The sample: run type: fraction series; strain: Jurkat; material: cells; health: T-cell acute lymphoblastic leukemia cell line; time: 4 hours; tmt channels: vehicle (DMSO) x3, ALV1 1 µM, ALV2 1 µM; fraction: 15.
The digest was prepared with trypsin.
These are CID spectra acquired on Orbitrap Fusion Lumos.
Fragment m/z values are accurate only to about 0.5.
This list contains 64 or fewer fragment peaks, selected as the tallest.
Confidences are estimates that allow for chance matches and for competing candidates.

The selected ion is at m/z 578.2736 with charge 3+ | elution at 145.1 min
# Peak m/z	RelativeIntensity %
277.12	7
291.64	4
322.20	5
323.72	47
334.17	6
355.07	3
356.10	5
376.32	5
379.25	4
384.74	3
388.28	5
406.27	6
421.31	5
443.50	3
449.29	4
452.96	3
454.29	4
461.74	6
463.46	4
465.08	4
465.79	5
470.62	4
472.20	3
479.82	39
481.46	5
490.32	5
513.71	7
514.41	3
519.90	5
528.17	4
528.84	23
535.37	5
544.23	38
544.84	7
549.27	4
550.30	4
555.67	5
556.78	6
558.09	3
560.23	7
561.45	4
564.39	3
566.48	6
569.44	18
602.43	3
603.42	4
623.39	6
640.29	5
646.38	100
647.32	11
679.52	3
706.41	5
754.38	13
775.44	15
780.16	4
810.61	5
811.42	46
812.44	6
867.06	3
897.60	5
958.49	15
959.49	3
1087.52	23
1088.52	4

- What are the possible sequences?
  (+229.16)-MFDMGFEPQVM(+15.99)R, 0.99

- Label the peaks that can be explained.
  322.20 → y(2)
323.72 → y(5)^2
388.28 → y(6)^2
421.31 → y(3)
461.74 → y(7)^2
479.82 → b(6)^2
544.23 → b(7)^2
549.27 → y(4)
623.39 → b(3)
646.38 → y(5)
647.32 → y(5) M+1
706.41 → b(10)^2
754.38 → b(4)
775.44 → y(6)
811.42 → b(5)
812.44 → b(5) M+1
958.49 → b(6)
959.49 → b(6) M+1
1087.52 → b(7)
1088.52 → b(7) M+1

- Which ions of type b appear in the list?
  b3, b4, b5, b6, b7 and b10.

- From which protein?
  Probable ATP-dependent RNA helicase DDX46 (DDX46, Q7L014), residues 534 to 545.